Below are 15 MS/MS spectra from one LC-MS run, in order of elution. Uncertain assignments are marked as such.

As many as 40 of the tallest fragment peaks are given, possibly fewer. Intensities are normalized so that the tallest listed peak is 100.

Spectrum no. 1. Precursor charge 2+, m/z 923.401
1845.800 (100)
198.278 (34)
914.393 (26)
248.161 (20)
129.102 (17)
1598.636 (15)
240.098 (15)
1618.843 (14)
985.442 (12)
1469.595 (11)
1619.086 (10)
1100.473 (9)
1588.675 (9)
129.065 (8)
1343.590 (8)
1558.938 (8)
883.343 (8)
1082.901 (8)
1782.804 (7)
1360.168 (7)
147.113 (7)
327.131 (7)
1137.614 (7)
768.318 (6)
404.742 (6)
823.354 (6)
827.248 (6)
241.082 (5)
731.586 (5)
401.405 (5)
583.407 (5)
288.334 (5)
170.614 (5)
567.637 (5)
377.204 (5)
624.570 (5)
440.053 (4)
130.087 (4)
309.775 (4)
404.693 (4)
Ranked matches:
1. EQSSAKDDKEEAEETK + a sodium ion in place of a proton (+21.982 Da) (site open): possible
Observed mass: 1844.787 Da
Ions assigned:
1845.80 prec
914.39 prec-H2O^2
248.16 y2
129.10 y1-H2O
1598.64 b14
240.10 b2-H2O
985.44 y8
1469.60 b13
1100.47 y9
1588.68 y14
1343.59 y11
147.11 y1
327.13 b3-H2O
241.08 b2-NH3
377.20 y3
130.09 y1-NH3

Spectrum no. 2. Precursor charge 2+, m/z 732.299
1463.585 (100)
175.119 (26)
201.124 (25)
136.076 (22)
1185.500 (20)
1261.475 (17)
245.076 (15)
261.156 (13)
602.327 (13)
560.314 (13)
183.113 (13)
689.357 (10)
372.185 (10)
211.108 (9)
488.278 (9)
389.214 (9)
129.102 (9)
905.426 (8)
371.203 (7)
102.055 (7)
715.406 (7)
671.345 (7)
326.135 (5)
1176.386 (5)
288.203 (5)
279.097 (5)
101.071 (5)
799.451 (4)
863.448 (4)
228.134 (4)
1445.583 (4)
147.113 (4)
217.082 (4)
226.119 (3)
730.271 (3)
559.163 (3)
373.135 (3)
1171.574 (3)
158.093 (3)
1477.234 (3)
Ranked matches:
1. YDEESEEASNLR, carrying a sodium ion in place of a proton (+21.982 Da) at an undetermined site: probable
Observed mass: 1462.583 Da
Ions assigned:
1463.59 prec
175.12 y1
136.08 imm. Y
1185.50 y10
560.31 y5
689.36 y6
905.43 y8
102.06 imm. E
671.35 y6-H2O
1176.39 b10
288.20 y2
279.10 b2
559.16 b4
158.09 y1-NH3

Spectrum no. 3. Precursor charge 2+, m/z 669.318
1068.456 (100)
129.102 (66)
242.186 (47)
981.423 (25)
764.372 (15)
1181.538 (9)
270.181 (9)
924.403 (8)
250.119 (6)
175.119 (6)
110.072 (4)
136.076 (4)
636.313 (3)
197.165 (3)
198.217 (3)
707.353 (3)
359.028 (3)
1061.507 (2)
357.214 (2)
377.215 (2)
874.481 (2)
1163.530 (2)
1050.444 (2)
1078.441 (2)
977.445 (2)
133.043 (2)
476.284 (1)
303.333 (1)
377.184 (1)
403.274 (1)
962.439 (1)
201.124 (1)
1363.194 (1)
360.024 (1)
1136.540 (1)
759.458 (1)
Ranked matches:
1. [+57.0215]-VLSGC[+57.0215]GAC[+57.0215]VTTR: probable
Observed mass: 1336.621 Da
Order not fixed by the main ion series: none
Ions assigned:
1068.46 y10
129.10 a1
242.19 a2
981.42 y9
764.37 y7
1181.54 y11
270.18 b2
924.40 y8
175.12 y1
636.31 y5
707.35 y6
357.21 b3
377.22 y3
1163.53 b11
1050.44 y10-H2O
133.04 imm. C(cam)
476.28 y4
201.12 internal LS

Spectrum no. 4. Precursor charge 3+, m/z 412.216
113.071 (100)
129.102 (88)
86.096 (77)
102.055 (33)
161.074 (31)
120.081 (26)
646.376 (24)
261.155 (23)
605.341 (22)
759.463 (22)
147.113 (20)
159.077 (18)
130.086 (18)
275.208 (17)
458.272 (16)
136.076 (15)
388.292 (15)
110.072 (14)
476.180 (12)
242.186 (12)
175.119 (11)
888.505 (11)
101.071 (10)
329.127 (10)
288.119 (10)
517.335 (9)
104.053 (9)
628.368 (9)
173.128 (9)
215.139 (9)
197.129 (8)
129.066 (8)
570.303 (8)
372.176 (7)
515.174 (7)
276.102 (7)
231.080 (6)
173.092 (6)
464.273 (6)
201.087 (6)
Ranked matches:
1. [+57.0215]-MSAEIEELKK: likely
Observed mass: 1233.626 Da
Ions assigned:
129.10 y1-H2O
86.10 imm. L/I
102.06 imm. E
161.07 a1
646.38 y5
759.46 y6
147.11 y1
130.09 y1-NH3
275.21 y2
388.29 y3
476.18 b4
888.51 y7
329.13 b3-H2O
288.12 internal SAE
517.34 y4
104.05 imm. M
628.37 y5-H2O
372.18 internal EIE
276.10 b2

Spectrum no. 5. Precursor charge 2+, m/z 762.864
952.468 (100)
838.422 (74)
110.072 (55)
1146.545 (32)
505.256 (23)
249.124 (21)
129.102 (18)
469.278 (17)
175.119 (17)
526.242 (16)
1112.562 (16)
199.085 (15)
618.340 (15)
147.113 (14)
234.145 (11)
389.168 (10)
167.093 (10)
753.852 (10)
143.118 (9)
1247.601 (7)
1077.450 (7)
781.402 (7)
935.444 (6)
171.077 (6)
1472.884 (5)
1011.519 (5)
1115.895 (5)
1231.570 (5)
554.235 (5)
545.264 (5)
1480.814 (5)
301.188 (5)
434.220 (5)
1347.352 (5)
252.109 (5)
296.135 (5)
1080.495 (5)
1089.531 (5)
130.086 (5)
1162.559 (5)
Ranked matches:
1. EFTGHNGYIAC[+57.0215]VR isolated at M+1: probable
Source protein: Putative guanine nucleotide-binding protein beta 1, 4 (G protein beta1, 4) (G4VTR5)
Location: 170-182
Taxon: Schistosoma mansoni
Observed mass: 1523.713 Da (M+1 peak)
Order not fixed by the main ion series: E1-F2, C11-V12
Ions assigned:
952.47 y8
838.42 y7
110.07 imm. H
1146.55 y10
505.26 y4
249.12 a2
175.12 y1
618.34 y5
753.85 prec-NH3^2
1247.60 y11
781.40 y6
935.44 y8-NH3
554.24 b5-H2O
545.26 y9^2
434.22 y3
252.11 internal HN
296.14 internal TGH
1089.53 y9

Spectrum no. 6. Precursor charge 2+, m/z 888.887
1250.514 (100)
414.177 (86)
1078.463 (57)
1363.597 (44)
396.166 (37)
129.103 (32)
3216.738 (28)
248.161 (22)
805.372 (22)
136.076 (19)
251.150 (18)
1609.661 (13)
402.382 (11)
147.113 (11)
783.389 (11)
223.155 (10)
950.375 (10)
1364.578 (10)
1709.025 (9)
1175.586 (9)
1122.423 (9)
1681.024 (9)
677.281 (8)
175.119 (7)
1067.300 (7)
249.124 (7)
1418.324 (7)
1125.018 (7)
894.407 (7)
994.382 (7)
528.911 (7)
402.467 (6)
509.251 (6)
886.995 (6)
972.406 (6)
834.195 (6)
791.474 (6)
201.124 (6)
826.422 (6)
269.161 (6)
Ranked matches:
1. EFHLGDSGEPSSTYTK + a sodium ion in place of a proton (+21.982 Da) (site open): possible
Observed mass: 1775.759 Da
Ions assigned:
1250.51 y12
414.18 b3
1078.46 y10
1363.60 y13
396.17 b3-H2O
129.10 y1-H2O
248.16 y2
136.08 imm. Y
251.15 internal HL
147.11 y1
783.39 y7
223.16 internal HL-CO
249.12 a2
994.38 b9
509.25 b4-H2O

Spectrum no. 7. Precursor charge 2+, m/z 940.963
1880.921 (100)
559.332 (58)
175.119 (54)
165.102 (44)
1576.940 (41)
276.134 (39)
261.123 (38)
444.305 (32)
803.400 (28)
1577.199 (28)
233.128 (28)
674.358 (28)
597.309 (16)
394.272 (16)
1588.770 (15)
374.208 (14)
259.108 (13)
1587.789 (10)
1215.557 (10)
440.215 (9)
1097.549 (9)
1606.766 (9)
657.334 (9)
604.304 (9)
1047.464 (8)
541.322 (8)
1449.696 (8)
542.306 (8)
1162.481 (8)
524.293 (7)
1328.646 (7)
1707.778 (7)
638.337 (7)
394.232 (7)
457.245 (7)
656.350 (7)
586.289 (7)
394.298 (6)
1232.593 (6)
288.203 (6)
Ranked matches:
1. FQPYLTEAQEN[+0.9840]DLRR: confident
Source protein: Fructose-bisphosphate aldolase (P53442)
Location: 4-18
Taxon: Schistosoma mansoni
Observed mass: 1879.911 Da
Order not fixed by the main ion series: F1-Q2, P3-L5, T6-Q9, L13-R14
Ions assigned:
1880.92 prec
559.33 y4
175.12 y1
276.13 b2
261.12 internal PY
444.31 y3
803.40 y6
233.13 internal PY-CO
674.36 y5
1588.77 y13-NH3
374.21 internal PYL
259.11 b2-NH3
1587.79 y13-H2O
1215.56 y10-NH3
657.33 y5-NH3
541.32 y4-H2O
542.31 y4-NH3
1328.65 y11-NH3
656.35 y5-H2O
1232.59 y10

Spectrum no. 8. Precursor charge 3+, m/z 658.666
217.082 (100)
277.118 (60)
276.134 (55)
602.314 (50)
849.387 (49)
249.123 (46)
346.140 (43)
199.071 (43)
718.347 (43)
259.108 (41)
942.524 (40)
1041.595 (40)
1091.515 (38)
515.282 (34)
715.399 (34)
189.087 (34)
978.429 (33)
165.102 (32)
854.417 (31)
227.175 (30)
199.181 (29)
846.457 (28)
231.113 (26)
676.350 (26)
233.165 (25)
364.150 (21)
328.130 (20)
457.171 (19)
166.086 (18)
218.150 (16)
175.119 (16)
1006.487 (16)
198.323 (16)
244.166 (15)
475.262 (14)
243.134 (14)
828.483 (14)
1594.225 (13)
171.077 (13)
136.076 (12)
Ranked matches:
1. IFQQHAELC[+57.0215]GLSEIEAK isolated at M+1: probable
Observed mass: 1972.976 Da (M+1 peak)
Order not fixed by the main ion series: I1-E7, G10-L11, S12-E15, A16-K17
Ions assigned:
854.42 b7
846.46 y8
676.35 y6
233.17 a2
218.15 y2
1006.49 y9

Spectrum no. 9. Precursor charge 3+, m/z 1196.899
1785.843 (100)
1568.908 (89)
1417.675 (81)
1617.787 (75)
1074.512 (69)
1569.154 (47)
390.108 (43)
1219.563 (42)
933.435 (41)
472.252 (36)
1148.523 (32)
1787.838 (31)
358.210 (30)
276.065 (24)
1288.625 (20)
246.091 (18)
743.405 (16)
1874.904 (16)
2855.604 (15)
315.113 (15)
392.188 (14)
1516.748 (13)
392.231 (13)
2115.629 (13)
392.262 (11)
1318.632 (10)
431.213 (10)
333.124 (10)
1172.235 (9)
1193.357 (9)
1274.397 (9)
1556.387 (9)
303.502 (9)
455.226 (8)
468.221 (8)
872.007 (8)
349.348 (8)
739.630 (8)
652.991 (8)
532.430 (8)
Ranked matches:
1. C[+57.0215]DNLSADGASVIGLQMGLPQNQVASQAGMSFGAHR isolated at M+1: possible
Observed mass: 3587.675 Da (M+1 peak)
Ions assigned:
1785.84 y17
390.11 b3
1219.56 y12
933.44 y9
1148.52 y11
276.07 b2
1318.63 y13
468.22 internal PQNQ

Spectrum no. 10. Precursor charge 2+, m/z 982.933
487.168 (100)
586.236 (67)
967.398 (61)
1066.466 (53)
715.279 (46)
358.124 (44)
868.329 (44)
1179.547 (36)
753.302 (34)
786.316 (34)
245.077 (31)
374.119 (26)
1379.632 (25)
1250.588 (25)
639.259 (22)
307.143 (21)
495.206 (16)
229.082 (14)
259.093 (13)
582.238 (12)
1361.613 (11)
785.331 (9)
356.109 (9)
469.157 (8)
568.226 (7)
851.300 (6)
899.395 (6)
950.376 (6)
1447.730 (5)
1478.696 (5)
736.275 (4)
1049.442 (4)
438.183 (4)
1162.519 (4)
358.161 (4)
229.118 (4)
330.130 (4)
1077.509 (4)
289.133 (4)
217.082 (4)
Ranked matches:
1. [+43.0058]-ADEEVQALVVDNGSGMC[+57.0215]K: probable
Source protein: Actin-2 (P53471)
Location: 2-19
Taxon: Schistosoma mansoni
Observed mass: 1963.851 Da
Order not fixed by the main ion series: A1-Q6, C17-K18
Ions assigned:
967.40 y9
1066.47 y10
868.33 y8
1179.55 y11
753.30 y7
245.08 internal DE
374.12 internal DEE
1250.59 y12
639.26 y6
307.14 y2
495.21 y4
259.09 internal EE
582.24 y5
1361.61 y13-NH3
356.11 internal DEE-H2O
851.30 y8-NH3
950.38 y9-NH3
736.28 y7-NH3
1049.44 y10-NH3
438.18 y3
1162.52 y11-NH3
358.16 internal EEV
229.12 internal EV
289.13 y2-H2O
217.08 internal DE-CO

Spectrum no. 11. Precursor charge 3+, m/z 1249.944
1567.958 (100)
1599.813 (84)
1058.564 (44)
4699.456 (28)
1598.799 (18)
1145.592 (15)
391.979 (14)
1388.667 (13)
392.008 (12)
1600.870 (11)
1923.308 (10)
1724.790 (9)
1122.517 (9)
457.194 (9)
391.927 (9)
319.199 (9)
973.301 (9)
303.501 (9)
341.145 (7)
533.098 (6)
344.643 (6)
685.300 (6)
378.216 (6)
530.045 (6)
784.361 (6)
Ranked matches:
1. YSIGEAC[+57.0215]LIDPTEELVETQPIDQSPIQQC[+57.0215]LATK isolated at M+1: possible
Observed mass: 3746.810 Da (M+1 peak)
Ions assigned:
1599.81 y14 M+1
1058.56 y9
1598.80 y14
1145.59 y10
1388.67 y12
1122.52 b10
457.19 internal PTEE
319.20 y3

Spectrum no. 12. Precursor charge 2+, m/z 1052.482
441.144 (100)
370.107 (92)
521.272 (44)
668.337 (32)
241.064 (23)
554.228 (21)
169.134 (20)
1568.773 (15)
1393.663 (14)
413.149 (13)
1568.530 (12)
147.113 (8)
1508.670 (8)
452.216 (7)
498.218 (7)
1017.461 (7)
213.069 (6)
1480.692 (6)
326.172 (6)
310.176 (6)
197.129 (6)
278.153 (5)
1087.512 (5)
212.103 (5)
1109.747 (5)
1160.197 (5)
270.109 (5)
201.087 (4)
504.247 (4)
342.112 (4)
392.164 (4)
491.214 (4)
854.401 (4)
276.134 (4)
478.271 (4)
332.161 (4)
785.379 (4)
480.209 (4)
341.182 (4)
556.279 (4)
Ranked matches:
1. N[+0.9840]GPVEVDFEVYADFPNYK: probable
Source protein: Cathepsin B-like cysteine proteinase (cb2, Q95PM1)
Location: 259-276
Taxon: Schistosoma mansoni
Observed mass: 2102.949 Da
Order not fixed by the main ion series: N1-P3, V4-E5, V6-V10, A12-D13, P15-N16
Ions assigned:
521.27 y4
668.34 y5
147.11 y1
498.22 b5
1017.46 y8
326.17 internal PVE
310.18 y2
270.11 b3
504.25 y4-NH3
491.21 internal EVDF
854.40 y7
480.21 b5-H2O

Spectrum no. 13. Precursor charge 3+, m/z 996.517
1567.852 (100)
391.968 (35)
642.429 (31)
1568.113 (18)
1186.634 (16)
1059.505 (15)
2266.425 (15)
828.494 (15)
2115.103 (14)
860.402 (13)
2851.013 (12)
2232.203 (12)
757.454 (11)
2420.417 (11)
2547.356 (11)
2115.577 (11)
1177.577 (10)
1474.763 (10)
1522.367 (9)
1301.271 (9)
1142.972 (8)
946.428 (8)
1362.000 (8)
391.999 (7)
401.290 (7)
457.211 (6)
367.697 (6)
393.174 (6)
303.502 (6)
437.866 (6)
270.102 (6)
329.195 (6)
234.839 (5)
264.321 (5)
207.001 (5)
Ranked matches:
1. DQSHLTTYILTELGTQGSVDAN[+0.9840]GALLIR: probable
Source protein: Eukaryotic translation initiation factor 2 subunit 2 (C4QPK4)
Location: 180-207
Taxon: Schistosoma mansoni
Observed mass: 2986.529 Da
Order not fixed by the main ion series: D1-Y8, L10-Q16, G17-D20, G23-L25, L26-R28
Ions assigned:
1567.85 y16-H2O
642.43 y6
1186.63 y12
1059.51 b9
828.49 y8
757.45 y7
946.43 b8
401.29 y3

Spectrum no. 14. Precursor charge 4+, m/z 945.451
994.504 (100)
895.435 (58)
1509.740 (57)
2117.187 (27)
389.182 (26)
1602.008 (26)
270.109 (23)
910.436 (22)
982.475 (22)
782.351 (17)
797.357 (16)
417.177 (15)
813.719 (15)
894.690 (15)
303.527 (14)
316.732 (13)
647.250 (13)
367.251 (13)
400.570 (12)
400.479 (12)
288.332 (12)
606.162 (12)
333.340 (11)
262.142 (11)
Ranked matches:
1. DLGC[+57.0215]THILATN[+0.9840]AC[+57.0215]GSLQEDLVPGDFVVLNQFMDK: unlikely
2. DLGC[+57.0215]THILATNAC[+57.0215]GSLQEDLVPGDFVVLNQFMDK isolated at M+1: unlikely
3. DLGC[+57.0215]THILATNAC[+57.0215]GSLQ[+0.9840]EDLVPGDFVVLNQFMDK: unlikely
Either deamidation, or the instrument picked a heavier isotope.
Observed mass: 3777.775 Da
Ions assigned, taking the likeliest candidate:
994.50 y8
895.44 y7
1509.74 y13
270.11 internal PGD
782.35 y6
797.36 b7
417.18 internal PGDF
262.14 y2

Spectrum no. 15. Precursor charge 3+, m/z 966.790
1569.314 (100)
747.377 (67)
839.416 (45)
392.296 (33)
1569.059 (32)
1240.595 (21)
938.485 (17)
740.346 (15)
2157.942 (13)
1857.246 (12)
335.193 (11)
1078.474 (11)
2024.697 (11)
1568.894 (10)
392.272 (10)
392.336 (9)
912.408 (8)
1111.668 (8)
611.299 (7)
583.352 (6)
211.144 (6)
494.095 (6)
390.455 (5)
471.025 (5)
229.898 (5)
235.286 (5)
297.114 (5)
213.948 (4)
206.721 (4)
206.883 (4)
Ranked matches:
1. WENPLM[+15.9949]GWASSGDPLSNTVVEFETSK isolated at M+1: unlikely
2. WENPLMGWASSGDP[+15.9949]LSNTVVEFETSK isolated at M+1: unlikely
3. WENP[+15.9949]LMGWASSGDPLSNTVVEFETSK isolated at M+1: unlikely
Same sequence; the site is what is uncertain.
Observed mass: 2897.348 Da (M+1 peak)
Ions assigned, taking the likeliest candidate:
839.42 y7
1240.60 y11
938.49 y8
740.35 y6
335.19 y3
611.30 y5

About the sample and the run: Organism: Schistosoma mansoni. Experimental condition: material: esophageal fragment; time: adult, 45 days after mouse infection. Proteolytic enzyme: trypsin.